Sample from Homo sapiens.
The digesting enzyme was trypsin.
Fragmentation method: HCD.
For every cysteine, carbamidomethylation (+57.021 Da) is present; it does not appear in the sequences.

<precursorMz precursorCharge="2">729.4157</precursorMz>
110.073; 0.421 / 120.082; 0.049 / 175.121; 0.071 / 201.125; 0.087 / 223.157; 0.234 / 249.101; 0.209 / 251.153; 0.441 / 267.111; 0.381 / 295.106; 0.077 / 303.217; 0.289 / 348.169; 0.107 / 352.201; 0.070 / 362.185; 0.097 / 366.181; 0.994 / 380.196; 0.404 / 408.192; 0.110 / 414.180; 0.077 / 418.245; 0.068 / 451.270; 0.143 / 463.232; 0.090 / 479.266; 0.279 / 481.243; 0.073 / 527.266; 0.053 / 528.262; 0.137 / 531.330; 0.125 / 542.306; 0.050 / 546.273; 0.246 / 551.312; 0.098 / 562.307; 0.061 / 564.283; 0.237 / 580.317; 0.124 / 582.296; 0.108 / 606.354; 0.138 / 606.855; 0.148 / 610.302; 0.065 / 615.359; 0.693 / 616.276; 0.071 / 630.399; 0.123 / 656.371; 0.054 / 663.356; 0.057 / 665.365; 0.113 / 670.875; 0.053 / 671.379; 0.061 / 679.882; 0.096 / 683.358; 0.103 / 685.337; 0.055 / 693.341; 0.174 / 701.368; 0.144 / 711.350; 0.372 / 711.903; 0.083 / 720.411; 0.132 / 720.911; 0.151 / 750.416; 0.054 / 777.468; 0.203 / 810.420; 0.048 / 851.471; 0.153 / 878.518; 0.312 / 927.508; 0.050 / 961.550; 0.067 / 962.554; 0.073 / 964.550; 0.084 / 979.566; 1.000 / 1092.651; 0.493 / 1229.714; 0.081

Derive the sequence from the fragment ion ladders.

The precursor, m/z 729.4157 with charge state 2+, has neutral mass 1456.817 Da.

From a start of water plus a proton (19.018), the y ions read from the C-terminal end:
y2 303.217: +284.199 = possibly K + R (order not shown)
y3 418.245: +115.028 = D
y4 531.330: +113.085 = L/I
y5 630.399: +99.069 = V
y6 777.468: +147.069 = F
y7 878.518: +101.050 = T
y8 979.566: +101.048 = T
y9 1092.651: +113.085 = L/I
y10 1229.714: +137.063 = H
Remaining mass between the last y ion and MH+: 228.11 = possibly D + L/I, or E + V, or M + P (order not shown)

b series | from N-terminus | start H+ (1.007):
b? 366.181: +365.174 = an unread stretch
b? 479.266: +113.085 = L/I
b? 580.317: +101.051 = T
b? 927.508: +347.191 = an unread stretch

That gives [gap 228.11]HLTTFVLD[gap 284.199]; these steps do not settle the rest. Mass does not tell L from I, so L stands for either.

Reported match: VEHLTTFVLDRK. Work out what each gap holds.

Gap 228.11 -> VE (228.111)
Gap 284.199 -> RK (284.196)
Its calculated mass is 1456.804 Da, and the precursor gives 1456.817.

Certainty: 99%
Fragment annotation:
m/z 110.073: imm(H)
m/z 120.082: imm(F)
m/z 201.125: a2
m/z 223.157: internal-HL-CO
m/z 249.101: internal-EH-H2O
m/z 251.153: internal-HL
m/z 267.111: internal-EH
m/z 303.217: y2
m/z 348.169: b3-H2O
m/z 352.201: internal-HLT
m/z 362.185: internal-EHL-H2O
m/z 366.181: b3
m/z 380.196: internal-EHL
m/z 418.245: y3
m/z 451.270: a4
m/z 479.266: b4
m/z 481.243: internal-EHLT
m/z 531.330: y4
m/z 562.307: b5-H2O
m/z 580.317: b5
m/z 606.354: y10-H2O++
m/z 606.855: y10-H2O++ M+1
m/z 615.359: y10++
m/z 630.399: y5
m/z 663.356: b6-H2O
m/z 670.875: y11-H2O++
m/z 671.379: y11-H2O++ M+1
m/z 679.882: y11++
m/z 720.411: precursor-H2O++
m/z 720.911: precursor-H2O++ M+1
m/z 777.468: y6
m/z 810.420: b7-H2O
m/z 878.518: y7
m/z 927.508: b8
m/z 961.550: y8-H2O
m/z 962.554: y8-H2O M+1
m/z 979.566: y8
m/z 1092.651: y9
m/z 1229.714: y10